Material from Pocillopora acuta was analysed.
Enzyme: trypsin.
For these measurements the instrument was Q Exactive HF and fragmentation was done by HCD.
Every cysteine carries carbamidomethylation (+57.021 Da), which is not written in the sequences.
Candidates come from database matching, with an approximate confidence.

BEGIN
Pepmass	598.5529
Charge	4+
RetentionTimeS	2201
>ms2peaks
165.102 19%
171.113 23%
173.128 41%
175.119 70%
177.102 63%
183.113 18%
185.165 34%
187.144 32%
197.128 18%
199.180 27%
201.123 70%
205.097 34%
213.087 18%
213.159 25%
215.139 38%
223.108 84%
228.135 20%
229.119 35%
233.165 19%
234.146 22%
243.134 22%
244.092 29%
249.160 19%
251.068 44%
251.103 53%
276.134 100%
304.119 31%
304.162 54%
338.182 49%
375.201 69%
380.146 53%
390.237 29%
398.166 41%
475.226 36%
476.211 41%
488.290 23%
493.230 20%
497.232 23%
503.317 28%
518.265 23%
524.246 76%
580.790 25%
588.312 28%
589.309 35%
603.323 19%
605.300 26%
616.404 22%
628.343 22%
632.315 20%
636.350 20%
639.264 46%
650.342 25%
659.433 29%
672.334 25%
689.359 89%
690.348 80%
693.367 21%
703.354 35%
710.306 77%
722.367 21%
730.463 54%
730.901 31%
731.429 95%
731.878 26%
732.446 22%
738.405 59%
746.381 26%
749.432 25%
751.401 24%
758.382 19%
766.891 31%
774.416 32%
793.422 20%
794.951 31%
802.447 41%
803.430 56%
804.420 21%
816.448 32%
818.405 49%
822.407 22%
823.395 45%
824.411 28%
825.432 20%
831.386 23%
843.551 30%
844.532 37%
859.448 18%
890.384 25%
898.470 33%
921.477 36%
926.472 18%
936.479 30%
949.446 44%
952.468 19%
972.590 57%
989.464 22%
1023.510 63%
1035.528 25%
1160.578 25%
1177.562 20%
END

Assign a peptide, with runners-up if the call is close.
{"FQVIDQQATSLHSLIADGEYR": "confident"}

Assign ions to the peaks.
175.119 -> y1+; 244.092 -> internal ADG; 276.134 -> b2+; 338.182 -> y2+; 375.201 -> b3+; 488.290 -> b4+; 524.246 -> y4+; 580.790 -> y10++; 603.323 -> b5+; 672.334 -> y12-NH3++; 710.306 -> y6+; 722.367 -> y13-H2O++; 758.382 -> y14-NH3++; 766.891 -> y14++; 822.407 -> y15-NH3++; 823.395 -> y7+; 936.479 -> y8+; 952.468 -> y17++; 1023.510 -> y9+; 1160.578 -> y10+
Looks chimeric with: KVFAQDEMIDIIGVSK, 3+, precursor 598.32. Ions: 234.146 -> y2+; 390.237 -> y4+; 503.317 -> y5+; 616.404 -> y6+; 689.359 -> b6+; 731.429 -> y7+; 818.405 -> b7+; 949.446 -> b8+; 1177.562 -> b10+